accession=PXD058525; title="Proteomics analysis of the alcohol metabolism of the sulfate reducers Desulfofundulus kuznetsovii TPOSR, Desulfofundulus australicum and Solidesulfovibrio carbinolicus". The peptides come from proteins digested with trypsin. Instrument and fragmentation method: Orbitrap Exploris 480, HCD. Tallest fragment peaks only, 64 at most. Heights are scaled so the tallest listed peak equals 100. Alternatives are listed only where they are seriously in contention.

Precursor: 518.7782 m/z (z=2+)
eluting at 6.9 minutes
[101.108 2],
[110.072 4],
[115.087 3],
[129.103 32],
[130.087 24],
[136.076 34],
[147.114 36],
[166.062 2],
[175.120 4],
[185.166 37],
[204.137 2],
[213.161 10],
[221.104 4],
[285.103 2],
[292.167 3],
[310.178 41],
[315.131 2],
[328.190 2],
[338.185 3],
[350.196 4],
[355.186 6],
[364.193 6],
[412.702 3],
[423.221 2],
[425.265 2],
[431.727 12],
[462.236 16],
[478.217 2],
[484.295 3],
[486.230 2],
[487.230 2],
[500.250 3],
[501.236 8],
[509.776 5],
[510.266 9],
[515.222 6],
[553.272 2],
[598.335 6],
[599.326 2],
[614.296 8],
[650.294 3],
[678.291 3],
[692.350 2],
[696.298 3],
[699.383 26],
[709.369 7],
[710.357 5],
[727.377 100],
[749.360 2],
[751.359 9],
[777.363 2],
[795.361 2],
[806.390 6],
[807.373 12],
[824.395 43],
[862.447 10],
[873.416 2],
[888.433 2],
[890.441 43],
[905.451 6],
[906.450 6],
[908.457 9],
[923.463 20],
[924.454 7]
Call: LVDRNEYK
P(correct): 99%
Chemical formula: C45H73N13O15
Theoretical neutral mass: 1035.5349 Da
Error: +6.7 ppm
Share of listed intensity explained: 81%
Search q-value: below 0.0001
Observed mass: 1035.542 Da
Residues whose order the peaks leave open: none
Peak identities: 101.108 immonium K; 129.103 y1-H2O; 130.087 y1-NH3; 136.076 immonium Y; 147.114 y1; 185.166 a2; 213.161 b2; 292.167 y2-H2O; 310.178 y2; 328.190 b3; 355.186 y5++; 364.193 b6++; 412.702 y6++; 462.236 y7++; 484.295 b4; 509.776 precursor-H2O++; 510.266 precursor-NH3++; 515.222 internal-DRNE; 598.335 b5; 699.383 a6; 709.369 y5; 710.357 b6-NH3; 727.377 b6; 806.390 y6-H2O; 807.373 y6-NH3; 824.395 y6; 862.447 a7; 873.416 b7-NH3; 890.441 b7; 905.451 y7-H2O; 923.463 y7